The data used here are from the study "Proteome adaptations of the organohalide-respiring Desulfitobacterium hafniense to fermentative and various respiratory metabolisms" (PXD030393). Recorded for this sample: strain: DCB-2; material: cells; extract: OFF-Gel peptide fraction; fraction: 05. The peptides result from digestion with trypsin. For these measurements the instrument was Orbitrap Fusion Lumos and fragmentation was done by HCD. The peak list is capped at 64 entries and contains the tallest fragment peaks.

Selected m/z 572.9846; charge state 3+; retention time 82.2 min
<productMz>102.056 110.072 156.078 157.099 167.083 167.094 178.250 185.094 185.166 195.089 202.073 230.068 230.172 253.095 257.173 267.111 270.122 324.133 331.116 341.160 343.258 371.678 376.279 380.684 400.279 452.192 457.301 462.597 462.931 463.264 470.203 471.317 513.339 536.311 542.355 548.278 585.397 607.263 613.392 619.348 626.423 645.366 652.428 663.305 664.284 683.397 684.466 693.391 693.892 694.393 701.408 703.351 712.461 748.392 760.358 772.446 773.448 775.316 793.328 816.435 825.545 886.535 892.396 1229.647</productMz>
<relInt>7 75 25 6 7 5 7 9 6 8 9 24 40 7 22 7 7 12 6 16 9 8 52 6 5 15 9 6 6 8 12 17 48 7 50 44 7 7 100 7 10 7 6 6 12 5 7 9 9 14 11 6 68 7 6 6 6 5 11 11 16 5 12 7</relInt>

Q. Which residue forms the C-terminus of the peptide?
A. H, that is, histidine.

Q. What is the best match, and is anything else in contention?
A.
1) (tmt)-LGAAAVIVEGHEAGGH (almost certain)

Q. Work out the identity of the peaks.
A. 102.06 (immonium E) | 110.07 (immonium H) | 156.08 (y1) | 195.09 (y2-H2O) | 230.17 (tag ion) | 267.11 (HE internal) | 270.12 (y3) | 324.13 (EGH internal) | 341.16 (y4) | 343.26 (b1) | 400.28 (b2) | 452.19 (y5-H2O) | 470.20 (y5) | 471.32 (b3) | 542.36 (b4) | 585.40 (a5) | 607.26 (y6) | 613.39 (b5) | 664.28 (y7) | 684.47 (a6) | 712.46 (b6) | 775.32 (y8-H2O) | 793.33 (y8) | 825.55 (b7) | 892.40 (y9)

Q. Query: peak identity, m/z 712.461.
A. At m/z 712.461: b6, corresponding to the first 6 residues (LGAAAV), charge 1+.

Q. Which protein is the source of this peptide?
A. Probable nitronate monooxygenase (Dhaf_3815, B8FRS1), residues 132 to 147.